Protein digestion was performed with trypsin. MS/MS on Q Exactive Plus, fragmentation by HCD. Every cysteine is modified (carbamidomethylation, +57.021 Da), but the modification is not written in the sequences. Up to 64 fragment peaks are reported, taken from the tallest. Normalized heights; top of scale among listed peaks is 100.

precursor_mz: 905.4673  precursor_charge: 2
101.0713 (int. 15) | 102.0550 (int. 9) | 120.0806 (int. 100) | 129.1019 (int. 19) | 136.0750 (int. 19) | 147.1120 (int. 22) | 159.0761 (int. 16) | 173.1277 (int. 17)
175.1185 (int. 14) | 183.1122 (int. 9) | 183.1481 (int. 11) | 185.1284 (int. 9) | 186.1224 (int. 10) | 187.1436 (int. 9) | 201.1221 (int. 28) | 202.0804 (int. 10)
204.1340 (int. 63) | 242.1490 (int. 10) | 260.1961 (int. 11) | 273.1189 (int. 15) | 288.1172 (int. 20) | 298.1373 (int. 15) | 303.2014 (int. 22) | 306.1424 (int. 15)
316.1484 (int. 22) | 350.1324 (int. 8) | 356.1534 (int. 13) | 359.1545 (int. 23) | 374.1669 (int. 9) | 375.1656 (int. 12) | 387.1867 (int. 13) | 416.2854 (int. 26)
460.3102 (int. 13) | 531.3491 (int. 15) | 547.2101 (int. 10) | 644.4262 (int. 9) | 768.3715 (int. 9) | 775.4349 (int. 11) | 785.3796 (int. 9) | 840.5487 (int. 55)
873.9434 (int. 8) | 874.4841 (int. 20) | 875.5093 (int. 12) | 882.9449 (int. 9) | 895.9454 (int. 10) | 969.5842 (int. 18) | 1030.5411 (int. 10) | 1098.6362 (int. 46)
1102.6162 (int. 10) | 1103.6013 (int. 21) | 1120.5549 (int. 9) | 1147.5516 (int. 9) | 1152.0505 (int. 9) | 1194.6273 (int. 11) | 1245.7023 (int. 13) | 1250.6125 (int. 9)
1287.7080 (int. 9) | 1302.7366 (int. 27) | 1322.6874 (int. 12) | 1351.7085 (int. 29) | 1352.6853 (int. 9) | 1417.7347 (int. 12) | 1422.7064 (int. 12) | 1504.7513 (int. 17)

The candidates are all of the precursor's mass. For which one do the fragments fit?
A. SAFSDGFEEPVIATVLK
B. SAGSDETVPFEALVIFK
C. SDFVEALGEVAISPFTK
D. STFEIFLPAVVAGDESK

A; SAFSDGFEEPVIATVLK.

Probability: 99%
Labelled peaks:
102.0550  imm(E)
120.0806  imm(F)
129.1019  y1-18
147.1120  y1
159.0761  b2
260.1961  y2
306.1424  b3
350.1324  int(FSD)
375.1656  b4-18
460.3102  y4
531.3491  y5
547.2101  b6-18
644.4262  y6
840.5487  y8
969.5842  y9
1098.6362  y10
1245.7023  y11
1302.7366  y12
1417.7347  y13